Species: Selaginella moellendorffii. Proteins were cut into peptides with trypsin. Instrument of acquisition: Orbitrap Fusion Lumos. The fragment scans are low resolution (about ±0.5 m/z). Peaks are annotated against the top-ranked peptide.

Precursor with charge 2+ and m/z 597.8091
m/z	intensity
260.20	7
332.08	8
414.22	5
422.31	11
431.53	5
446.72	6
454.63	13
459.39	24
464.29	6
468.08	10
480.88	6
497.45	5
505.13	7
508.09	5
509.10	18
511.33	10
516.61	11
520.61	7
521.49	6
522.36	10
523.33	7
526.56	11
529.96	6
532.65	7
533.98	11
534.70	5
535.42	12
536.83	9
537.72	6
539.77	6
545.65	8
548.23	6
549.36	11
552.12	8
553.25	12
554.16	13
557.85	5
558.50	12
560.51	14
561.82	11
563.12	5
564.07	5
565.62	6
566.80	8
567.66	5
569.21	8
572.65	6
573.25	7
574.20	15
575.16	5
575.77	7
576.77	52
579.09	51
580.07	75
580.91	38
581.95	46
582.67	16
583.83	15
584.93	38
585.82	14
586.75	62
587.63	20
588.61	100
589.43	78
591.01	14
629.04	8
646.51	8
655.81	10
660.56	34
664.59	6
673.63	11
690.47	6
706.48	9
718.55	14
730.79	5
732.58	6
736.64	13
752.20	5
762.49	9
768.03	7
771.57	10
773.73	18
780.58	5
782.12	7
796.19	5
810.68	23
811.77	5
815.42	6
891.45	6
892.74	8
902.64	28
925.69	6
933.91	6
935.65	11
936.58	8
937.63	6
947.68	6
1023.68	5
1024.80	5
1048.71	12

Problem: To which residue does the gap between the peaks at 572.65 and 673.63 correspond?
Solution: Gap of 100.98 observed, consistent with residue mass 101.05 for threonine (T).

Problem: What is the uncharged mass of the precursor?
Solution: M = (m/z − 1.00728) × 2 = 1193.604 Da.

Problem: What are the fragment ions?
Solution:
| m/z | ion |
|---|---|
| 260.20 | y2 +IK |
| 459.39 | y4 +AQ |
| 572.65 | y5 +I |
| 673.63 | y6 +T |
| 810.68 | y7 +H |
| 925.69 | y8 +D |
| 522.36 | b5 |
| 736.64 | b7 +TI |
| 935.65 | b9 +AQ |
| 1048.71 | b10 +I |
| 1023.68 | y9-NH3 |
| 718.55 | b7-H2O |
| 588.61 | prec-H2O++ |
| 811.77 | y7 13C |
| 936.58 | b9 13C |

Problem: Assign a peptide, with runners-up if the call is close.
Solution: GPDDHTIAQIK
Certainty: almost certain
Alternatives: nothing close

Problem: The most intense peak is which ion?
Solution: Peak m/z 588.61 -> prec-H2O++: the whole peptide after loss of water.